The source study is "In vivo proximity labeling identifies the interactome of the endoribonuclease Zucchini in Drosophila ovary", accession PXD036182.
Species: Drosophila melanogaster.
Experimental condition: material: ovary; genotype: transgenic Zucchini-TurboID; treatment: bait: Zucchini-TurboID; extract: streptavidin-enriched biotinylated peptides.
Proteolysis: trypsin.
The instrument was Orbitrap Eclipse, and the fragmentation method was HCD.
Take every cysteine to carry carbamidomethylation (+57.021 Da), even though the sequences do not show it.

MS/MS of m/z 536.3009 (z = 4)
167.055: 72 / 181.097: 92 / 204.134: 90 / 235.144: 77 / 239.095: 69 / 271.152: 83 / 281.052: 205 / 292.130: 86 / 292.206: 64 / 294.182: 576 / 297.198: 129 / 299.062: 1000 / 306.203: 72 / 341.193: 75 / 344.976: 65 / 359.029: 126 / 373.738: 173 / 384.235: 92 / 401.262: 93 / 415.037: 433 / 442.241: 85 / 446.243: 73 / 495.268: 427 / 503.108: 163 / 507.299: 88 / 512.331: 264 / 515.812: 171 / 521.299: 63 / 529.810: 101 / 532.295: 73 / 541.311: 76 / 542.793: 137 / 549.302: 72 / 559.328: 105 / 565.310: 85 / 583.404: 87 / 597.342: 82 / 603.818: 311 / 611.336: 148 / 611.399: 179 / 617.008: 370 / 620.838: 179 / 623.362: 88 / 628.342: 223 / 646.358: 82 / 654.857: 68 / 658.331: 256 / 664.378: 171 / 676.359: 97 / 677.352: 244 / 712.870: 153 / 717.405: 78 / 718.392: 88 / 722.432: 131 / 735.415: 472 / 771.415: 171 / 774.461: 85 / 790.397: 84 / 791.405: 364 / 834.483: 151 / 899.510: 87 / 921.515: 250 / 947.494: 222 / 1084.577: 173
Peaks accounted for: 294.182 y2 +FK; 565.310 y4 +RD; 664.378 y5 +V; 735.415 y6 +A; 834.483 y7 +V; 921.515 y8 +S; 1084.577 y9 +Y; 542.793 y9++; 620.838 y11++ +GV; 271.152 b2 +NR; 384.235 b3 +L; 512.331 b4 +K; 611.399 b5 +V; 306.203 b5++; 774.461 b6 +Y; 529.810 b9++ +QGV; 611.336 b10++ +Y; 654.857 b11++ +S; 617.008 b16+++; 717.405 y6-H2O; 718.392 y6-NH3; 676.359 y12-NH3++; 297.198 b5-H2O++; 521.299 b9-NH3++; 583.404 a5; 442.241 internal AVRD
Match: NRLKVYQGVYSVAVRDFK
Reliability: 0.99
Molecular formula: C98H156N28O26 | Theoretical neutral mass: 2141.1746 Da | Precursor mass error: -0.0 ppm | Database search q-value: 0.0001 | Organism: Drosophila melanogaster | Neutral mass: 2141.174 Da
Further peaks fit a co-eluting peptide: M(ox)KIGLCAFSGYKIYPGHGK, 4+, precursor 536.53. Ions: 204.134 y2; 341.193 y3; 446.243 b4; 495.268 y5; 559.328 b5; 658.331 y6; 771.415 y7; 790.397 b7; 899.510 y8